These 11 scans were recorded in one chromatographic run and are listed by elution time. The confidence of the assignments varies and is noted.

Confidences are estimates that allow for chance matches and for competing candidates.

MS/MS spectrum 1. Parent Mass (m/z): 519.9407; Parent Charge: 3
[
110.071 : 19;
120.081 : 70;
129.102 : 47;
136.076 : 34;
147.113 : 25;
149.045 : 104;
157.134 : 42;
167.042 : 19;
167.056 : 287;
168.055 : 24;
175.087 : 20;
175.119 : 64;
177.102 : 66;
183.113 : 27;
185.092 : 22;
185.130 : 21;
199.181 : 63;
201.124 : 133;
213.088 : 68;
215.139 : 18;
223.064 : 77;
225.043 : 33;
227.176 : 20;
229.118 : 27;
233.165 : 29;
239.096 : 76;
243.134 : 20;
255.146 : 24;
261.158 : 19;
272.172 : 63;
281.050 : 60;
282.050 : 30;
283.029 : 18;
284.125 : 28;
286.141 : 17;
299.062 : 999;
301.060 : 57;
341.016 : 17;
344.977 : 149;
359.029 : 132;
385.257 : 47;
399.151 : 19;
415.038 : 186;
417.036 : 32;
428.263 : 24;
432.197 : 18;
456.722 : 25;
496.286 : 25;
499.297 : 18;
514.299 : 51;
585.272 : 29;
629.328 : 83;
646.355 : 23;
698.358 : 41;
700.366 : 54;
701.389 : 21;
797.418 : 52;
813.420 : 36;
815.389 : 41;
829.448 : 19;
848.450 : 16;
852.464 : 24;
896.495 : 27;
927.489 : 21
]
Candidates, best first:
#1 [+57.0215]-FKLEAPDADELPR (0.40)
Peak labels: y5 629.328; imm. F 120.081; a1 177.102; y1 175.119; y2 272.172; y6 700.366; y4 514.299; y3 385.257; y7 815.389; y4-H2O 496.286; y8^2 456.722; y2-NH3 255.146; b3-H2O 428.263; b5 646.355

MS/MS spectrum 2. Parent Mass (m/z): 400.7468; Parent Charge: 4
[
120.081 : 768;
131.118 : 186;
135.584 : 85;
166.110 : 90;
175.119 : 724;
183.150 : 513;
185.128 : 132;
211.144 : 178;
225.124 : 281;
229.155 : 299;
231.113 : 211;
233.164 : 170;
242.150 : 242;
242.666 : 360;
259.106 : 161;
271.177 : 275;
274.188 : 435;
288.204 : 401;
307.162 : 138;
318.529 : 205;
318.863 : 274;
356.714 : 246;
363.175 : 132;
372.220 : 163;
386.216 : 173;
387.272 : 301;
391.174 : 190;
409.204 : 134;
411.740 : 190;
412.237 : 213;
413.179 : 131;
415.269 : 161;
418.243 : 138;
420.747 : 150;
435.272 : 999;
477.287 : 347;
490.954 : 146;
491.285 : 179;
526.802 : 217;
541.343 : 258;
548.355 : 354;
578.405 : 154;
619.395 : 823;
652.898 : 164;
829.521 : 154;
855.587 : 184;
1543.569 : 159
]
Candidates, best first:
#1 LQAAHLHPIAIFIR (0.99)
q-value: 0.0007; Species: Mus musculus
Peak labels: y3 435.272; y5 619.395; imm. F 120.081; y1 175.119; internal-PI-CO 183.150; y2 288.204; y4 548.355; b2-NH3 225.124; y2-NH3 271.177; b2 242.150; b10^2 526.802; b9^2 491.285; internal-PI 211.144; b7^2 386.216; y7^2 415.269; y3-NH3 418.243; internal-IA 185.128

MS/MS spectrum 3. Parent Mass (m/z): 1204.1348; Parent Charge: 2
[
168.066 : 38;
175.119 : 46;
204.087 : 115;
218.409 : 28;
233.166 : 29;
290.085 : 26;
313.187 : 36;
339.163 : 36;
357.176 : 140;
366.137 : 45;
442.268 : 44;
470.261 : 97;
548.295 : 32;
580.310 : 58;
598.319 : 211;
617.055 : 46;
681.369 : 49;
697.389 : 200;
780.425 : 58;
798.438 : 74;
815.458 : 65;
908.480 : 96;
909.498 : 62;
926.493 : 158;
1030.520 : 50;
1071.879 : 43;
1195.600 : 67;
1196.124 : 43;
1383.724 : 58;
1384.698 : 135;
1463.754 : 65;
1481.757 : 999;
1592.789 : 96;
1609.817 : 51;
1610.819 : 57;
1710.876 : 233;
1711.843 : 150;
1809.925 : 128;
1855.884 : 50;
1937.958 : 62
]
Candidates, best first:
#1 PSTAIQVTQPPASVLEQEQVER (0.90)
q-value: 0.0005; Species: Mus musculus
Peak labels: y13 1481.757; y15 1710.876; b6 598.319; b7 697.389; b9 926.493; b4 357.176; y12 1384.698; y16 1809.925; b5 470.261; y14-NH3 1592.789; b9-H2O 908.480; b8 798.438; precursor-NH3^2 1195.600; y13-H2O 1463.754; b8-H2O 780.425; b6-H2O 580.310; y14+i 1610.819; y14 1609.817; y8 1030.520; y1 175.119; a5 442.268; b4-H2O 339.163; internal-AIQ 313.187

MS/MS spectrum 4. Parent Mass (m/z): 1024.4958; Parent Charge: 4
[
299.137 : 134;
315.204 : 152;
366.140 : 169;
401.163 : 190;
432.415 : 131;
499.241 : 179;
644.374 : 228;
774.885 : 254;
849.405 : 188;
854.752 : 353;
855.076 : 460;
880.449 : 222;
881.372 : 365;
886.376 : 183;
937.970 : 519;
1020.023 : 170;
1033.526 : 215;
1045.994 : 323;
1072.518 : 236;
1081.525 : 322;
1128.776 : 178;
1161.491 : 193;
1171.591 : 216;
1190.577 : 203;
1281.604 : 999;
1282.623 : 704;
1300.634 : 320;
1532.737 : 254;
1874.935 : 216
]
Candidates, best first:
#1 IELPNSTSTEVEMTPSSEASEPVQNGNLSHNIEAADAPK picked at isotope +1 (0.60)
Peak labels: y25^2 1281.604; b12-H2O 1282.623; y18^2 937.970; y25^3 854.752; y20^2 1045.994; y21^2 1081.525; b12 1300.634; b14 1532.737; b10 1072.518; y17-H2O^2 880.449; y18 1874.935; b11 1171.591; y3 315.204; internal-PNS 299.137

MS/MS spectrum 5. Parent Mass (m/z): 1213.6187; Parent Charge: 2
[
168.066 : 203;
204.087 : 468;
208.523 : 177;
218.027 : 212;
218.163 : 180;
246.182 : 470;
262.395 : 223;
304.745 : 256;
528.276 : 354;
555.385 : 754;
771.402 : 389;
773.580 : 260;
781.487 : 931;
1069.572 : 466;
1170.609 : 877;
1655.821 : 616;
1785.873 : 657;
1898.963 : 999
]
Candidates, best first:
#1 GGSVQVLEDQ[+0.9840]ELTC[+57.0215]QPEPLVVK (0.60)
#2 GGSVQVLEDQELTC[+57.0215]QPEPLVVK picked at isotope +1 (0.10)
Either deamidation, or the instrument picked a heavier isotope.
Peak labels for the first candidate: y16 1898.963; y7 781.487; y10 1170.609; y5 555.385; y15 1785.873; y2 246.182; y9 1069.572; y13^2 771.402; b6 528.276

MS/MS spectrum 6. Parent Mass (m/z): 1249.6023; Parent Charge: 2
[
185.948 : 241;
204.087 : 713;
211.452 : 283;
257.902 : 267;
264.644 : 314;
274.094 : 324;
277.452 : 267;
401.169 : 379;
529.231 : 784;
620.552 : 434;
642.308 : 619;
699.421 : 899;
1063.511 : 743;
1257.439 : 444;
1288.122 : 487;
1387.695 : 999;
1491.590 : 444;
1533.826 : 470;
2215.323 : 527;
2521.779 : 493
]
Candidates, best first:
#1 VLM[+15.9949]EDDDLYSC[+57.0215]VVENPISQVR picked at isotope +1 (0.50)
Peak labels: y12 1387.695; y6 699.421

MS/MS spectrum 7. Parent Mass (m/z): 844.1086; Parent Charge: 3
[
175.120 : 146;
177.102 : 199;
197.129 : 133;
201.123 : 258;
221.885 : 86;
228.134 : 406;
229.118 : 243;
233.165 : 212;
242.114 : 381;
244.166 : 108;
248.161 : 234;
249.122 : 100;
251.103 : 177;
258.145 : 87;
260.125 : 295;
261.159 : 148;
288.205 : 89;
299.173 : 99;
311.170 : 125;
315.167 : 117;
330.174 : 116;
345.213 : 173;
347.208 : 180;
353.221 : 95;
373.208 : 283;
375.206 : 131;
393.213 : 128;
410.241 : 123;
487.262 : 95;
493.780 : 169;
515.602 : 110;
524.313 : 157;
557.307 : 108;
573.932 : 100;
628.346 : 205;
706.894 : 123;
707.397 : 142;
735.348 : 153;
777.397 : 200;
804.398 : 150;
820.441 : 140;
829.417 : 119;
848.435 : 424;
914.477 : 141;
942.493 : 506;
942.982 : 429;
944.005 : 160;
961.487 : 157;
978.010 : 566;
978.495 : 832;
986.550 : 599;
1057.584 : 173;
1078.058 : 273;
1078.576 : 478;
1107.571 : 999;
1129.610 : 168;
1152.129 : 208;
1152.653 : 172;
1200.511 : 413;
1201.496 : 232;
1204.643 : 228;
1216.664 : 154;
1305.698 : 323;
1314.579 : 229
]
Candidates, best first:
#1 GLGFSIAGGIGN[+0.9840]QHIPGDNSIYITK (0.55)
#2 GLGFSIAGGIGNQ[+0.9840]HIPGDNSIYITK (0.30)
The fragments leave the site open.
Species: Mus musculus
Peak labels for the first candidate: y10 1107.571; y19^2 978.495; y21^2 1078.576; y18^2 942.982; b3 228.134; y2 248.161; b7-H2O 628.346; a4 347.208; y4 524.313; y6-NH3 707.397; y17^2 914.477; b4 375.206; y15^2 829.417; internal-NSI 315.167; b6-H2O 557.307; internal-IAGG 299.173

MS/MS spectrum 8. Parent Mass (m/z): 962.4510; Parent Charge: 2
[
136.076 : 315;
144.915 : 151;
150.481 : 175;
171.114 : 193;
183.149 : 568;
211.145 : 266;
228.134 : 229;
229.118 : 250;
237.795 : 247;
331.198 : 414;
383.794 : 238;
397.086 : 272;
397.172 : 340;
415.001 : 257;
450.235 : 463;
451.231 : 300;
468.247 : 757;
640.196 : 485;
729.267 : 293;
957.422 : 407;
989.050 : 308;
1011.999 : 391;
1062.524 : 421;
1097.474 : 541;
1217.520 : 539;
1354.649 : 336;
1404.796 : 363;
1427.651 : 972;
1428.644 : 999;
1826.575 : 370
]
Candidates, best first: unknown

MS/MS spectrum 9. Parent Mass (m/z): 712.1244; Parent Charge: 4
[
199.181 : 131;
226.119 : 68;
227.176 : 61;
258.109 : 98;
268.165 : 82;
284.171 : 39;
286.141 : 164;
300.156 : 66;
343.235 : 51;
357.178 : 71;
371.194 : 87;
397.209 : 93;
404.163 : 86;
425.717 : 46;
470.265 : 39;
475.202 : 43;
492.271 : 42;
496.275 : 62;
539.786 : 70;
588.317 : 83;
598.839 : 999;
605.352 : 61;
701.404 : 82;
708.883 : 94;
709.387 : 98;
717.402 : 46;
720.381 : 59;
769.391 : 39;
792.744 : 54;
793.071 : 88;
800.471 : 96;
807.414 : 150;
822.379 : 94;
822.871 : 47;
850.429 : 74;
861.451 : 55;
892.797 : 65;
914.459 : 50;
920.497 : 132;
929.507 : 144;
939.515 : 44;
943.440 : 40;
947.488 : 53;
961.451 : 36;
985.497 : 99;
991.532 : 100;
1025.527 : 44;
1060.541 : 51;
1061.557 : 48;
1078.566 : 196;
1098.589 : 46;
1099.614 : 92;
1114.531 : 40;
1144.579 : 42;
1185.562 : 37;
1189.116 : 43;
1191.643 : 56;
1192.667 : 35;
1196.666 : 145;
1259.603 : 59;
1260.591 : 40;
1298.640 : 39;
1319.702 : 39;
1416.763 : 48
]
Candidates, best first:
#1 VADALANAAGHLD[-18.0106]DLPGALSALSDLHAHK (0.40)
#2 VADALANAAGHLDD[-18.0106]LPGALSALSDLHAHK (0.40)
The fragments leave the site open.
Peak labels for the first candidate: y10 1078.566; b3 286.141; y7 807.414; y8 920.497; y9 991.532; internal-ADA 258.109; y14^2+i 709.387; y14^2 708.883; internal-ADAL 371.194; y5-NH3 588.317; internal-LPG 268.165; b4 357.178; y10^2 539.786; internal-PGA 226.119; internal-DAL 300.156; y9^2 496.275; y5 605.352; y6 720.381; y11 1191.643; y24^3 792.744; y21^2 1060.541; y14 1416.763; y4 492.271; y23-NH3^2 1144.579; y2 284.171; b5 470.265; y13 1319.702

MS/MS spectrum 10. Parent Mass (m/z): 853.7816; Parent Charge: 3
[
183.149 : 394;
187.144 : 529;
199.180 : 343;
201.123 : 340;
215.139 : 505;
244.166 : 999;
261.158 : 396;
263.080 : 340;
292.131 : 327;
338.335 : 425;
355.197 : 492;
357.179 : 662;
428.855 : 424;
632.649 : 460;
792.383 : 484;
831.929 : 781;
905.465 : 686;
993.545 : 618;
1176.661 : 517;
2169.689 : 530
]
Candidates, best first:
#1 SLDVDYVLVIFGGVIGYSGDDINK picked at isotope +1 (0.60)
Peak labels: b8 905.465; b7 792.383; y2 261.158; b2 201.123

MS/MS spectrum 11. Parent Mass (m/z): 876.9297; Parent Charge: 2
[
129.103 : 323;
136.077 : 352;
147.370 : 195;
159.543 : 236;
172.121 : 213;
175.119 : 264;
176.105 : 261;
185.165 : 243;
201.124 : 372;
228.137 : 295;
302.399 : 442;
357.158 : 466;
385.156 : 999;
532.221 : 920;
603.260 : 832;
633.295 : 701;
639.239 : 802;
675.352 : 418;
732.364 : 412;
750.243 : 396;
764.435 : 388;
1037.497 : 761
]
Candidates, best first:
#1 C[+39.9949]AAVFALGTFVGNSAER (0.35)
Peak labels: b4 385.156; b5 532.221; b6 603.260; y10 1037.497; y6 633.295; a4 357.158; y7 732.364; y1 175.119

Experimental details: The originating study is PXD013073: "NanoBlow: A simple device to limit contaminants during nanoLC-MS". The specimen is from Mus musculus. The sample: material: brain tryptic digest; dose: 100 ng peptide injected. The sample was digested using trypsin. Fragmentation: HCD; instrument: Q Exactive.